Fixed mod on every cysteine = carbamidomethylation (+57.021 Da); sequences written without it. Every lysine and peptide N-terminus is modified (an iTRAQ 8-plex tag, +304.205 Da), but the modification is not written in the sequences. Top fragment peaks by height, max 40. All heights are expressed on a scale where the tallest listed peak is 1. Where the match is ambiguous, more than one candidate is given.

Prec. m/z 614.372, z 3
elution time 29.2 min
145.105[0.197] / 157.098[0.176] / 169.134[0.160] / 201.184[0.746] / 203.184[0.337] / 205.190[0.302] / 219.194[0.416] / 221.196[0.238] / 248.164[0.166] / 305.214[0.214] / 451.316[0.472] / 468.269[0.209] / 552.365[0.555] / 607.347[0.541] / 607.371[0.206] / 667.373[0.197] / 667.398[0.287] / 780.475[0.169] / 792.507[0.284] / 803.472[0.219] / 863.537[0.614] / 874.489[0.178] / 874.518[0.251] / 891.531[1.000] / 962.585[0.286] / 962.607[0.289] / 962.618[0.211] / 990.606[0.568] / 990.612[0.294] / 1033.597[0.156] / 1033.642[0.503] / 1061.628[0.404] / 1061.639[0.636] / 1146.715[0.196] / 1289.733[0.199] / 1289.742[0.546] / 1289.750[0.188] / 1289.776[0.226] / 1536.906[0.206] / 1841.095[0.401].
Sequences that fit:
1) YRPVAVALDTK	very high
Modified residues: only the fixed ones | Elemental formula: C70[13C]14H141N21[15N]2O22 | Calculated monoisotopic mass: 1840.1032 Da | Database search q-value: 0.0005 | Observed mass: 1840.094 Da
Ion assignments:
891.531,b5
1061.639,b7
863.537,a5
990.606,b6
552.365,y2
607.347,b2-NH3
1033.642,a7
451.316,y1
1841.095,prec
962.607,a6
667.398,y3
874.518,b5-NH3
803.472,b4-NH3
305.214,tag ion
468.269,b1
1289.750,b9
780.475,y4

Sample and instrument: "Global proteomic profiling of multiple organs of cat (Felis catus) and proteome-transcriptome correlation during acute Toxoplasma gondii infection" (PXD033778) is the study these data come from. Material from Felis catus was analysed. Experimental condition: time: 7 days post-infection. Digestion: trypsin. Instrument for these spectra: TripleTOF 5600.